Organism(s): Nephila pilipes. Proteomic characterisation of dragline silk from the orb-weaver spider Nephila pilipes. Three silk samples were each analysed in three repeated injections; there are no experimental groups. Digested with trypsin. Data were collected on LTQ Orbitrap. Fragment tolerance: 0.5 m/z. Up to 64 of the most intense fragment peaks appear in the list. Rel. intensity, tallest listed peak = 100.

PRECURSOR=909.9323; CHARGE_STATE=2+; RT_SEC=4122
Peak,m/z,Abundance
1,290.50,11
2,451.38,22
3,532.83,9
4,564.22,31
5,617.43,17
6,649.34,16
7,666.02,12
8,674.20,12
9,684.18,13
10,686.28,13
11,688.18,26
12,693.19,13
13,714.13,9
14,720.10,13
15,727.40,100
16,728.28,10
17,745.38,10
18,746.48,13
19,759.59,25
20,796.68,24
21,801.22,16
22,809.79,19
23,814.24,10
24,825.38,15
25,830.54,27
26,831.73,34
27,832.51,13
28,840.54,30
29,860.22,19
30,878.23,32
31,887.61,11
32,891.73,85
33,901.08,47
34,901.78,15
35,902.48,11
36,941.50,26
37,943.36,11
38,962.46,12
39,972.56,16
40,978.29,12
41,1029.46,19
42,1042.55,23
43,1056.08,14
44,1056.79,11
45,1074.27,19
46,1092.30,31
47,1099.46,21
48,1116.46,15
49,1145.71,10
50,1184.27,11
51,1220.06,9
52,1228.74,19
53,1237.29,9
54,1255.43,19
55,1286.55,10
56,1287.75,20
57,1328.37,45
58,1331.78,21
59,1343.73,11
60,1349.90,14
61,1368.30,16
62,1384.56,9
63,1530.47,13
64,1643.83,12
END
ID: SLFQDEGTTLYLM[+15.9949]ER
Posterior probability: 0.99
Other contenders: nothing close
Mods: oxidation on M13
Error: -0.3 ppm
Bonds covered: 10 of 14
Protein match: Pyriform spidroin 1A variant 1 (PySp1A1, A0A8X6UPQ1)
Taxon: Nephila pilipes
Precursor neutral mass: 1817.850 Da
Order taken from the database: S1-L2, F3-Q4, M13-R15
Fragment ions: y3+ = 451.38, y4+ = 564.22, b6+ = 720.10, y5+ = 727.40, y5+ isotope = 728.28, y13++ = 809.79, y6+ = 840.54, b8+ = 878.23, prec-H2O++ = 901.08, y7+ = 941.50, b9-NH3+ = 962.46, y8+ = 1042.55, b10+ = 1092.30, y9+ = 1099.46, y10+ = 1228.74, b11+ = 1255.43, y11+ = 1343.73